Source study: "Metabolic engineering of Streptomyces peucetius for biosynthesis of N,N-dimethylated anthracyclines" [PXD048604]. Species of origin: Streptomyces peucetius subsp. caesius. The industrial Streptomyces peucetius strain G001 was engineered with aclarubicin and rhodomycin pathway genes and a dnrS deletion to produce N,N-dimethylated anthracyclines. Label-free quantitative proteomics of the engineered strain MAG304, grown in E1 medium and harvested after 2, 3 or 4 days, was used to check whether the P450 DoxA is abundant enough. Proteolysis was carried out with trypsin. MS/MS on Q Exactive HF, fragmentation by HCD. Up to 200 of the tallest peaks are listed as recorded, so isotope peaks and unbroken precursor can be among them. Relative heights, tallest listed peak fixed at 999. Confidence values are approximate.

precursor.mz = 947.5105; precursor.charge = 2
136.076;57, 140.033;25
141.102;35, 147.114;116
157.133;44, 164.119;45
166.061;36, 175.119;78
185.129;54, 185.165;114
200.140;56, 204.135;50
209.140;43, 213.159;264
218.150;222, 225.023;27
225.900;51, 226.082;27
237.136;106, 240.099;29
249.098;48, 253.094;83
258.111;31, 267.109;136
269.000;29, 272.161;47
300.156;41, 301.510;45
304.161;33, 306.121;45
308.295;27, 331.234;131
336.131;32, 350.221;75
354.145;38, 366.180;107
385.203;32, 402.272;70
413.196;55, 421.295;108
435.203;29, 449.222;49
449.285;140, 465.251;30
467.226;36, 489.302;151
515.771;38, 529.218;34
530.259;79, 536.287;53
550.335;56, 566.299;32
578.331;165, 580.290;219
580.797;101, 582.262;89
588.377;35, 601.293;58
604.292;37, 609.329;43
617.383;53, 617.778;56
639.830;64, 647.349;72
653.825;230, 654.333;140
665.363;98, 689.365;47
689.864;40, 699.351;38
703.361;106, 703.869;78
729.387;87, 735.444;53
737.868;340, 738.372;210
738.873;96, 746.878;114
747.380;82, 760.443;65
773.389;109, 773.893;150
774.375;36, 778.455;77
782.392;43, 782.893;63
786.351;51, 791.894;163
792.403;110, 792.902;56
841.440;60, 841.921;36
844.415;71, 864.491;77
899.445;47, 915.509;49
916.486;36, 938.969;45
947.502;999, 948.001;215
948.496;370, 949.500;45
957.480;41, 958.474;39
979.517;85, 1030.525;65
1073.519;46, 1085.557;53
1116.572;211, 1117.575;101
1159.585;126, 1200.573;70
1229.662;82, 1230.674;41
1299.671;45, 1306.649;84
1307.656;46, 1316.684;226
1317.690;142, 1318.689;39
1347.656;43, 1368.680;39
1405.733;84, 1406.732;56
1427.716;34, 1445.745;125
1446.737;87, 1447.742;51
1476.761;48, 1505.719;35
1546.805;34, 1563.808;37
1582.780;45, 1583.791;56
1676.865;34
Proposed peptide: VLVHESIHDEFVSALAK
Certainty: 0.99
Other contenders: -
Modified residues: none | Theoretical neutral mass: 1892.9996 Da | Bond coverage: 15 of 16 | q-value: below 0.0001 | Protein match: Gamma-aminobutyraldehyde dehydrogenase (OGH68_26705, A0ABY6ICG6) | Position in protein: 291-307 | Precursor neutral mass: 1893.006 Da | Order taken from the database: V1-L2
Fragment ions:
147.11 y1+
218.15 y2+
331.23 y3+
402.27 y4+
489.30 y5+
588.38 y6+
735.44 y7+
864.49 y8+
979.52 y9+
1116.57 y10+
1229.66 y11+
1316.68 y12+
1445.75 y13+
1582.78 y14+
791.89 y14++
841.44 y15++
213.16 b2+
449.29 b4+
578.33 b5+
665.36 b6+
778.46 b7+
915.51 b8+
1030.53 b9+
515.77 b9++
1159.59 b10+
580.29 b10++
1306.65 b11+
653.83 b11++
1405.73 b12+
703.36 b12++
746.88 b13++
1563.81 b14+
782.39 b14++
1676.87 b15+
200.14 y2-H2O+
1299.67 y12-NH3+
1427.72 y13-H2O+
782.89 y14-H2O++
647.35 b6-H2O+
760.44 b7-H2O+
737.87 b13-H2O++
773.39 b14-H2O++
185.17 a2+
421.30 a4+
550.34 a5+
157.13 internal AL-CO
185.13 internal AL
209.14 internal VH-CO
237.14 internal VH
249.10 internal HE-H2O
253.09 internal HD
267.11 internal HE
272.16 internal SAL
350.22 internal LVH
366.18 internal VHE
467.23 internal HESI
580.80 b10++ isotope
703.87 b12++ isotope
738.37 b13-H2O++ isotope
738.87 b13-H2O++ 2nd isotope
747.38 b13++ isotope
773.89 b14-H2O++ isotope
1117.58 y10+ isotope
1230.67 y11+ isotope
1307.66 b11+ isotope
1317.69 y12+ isotope
1318.69 y12+ 2nd isotope
1406.73 b12+ isotope
1446.74 y13+ isotope
1447.74 y13+ 2nd isotope
1583.79 y14+ isotope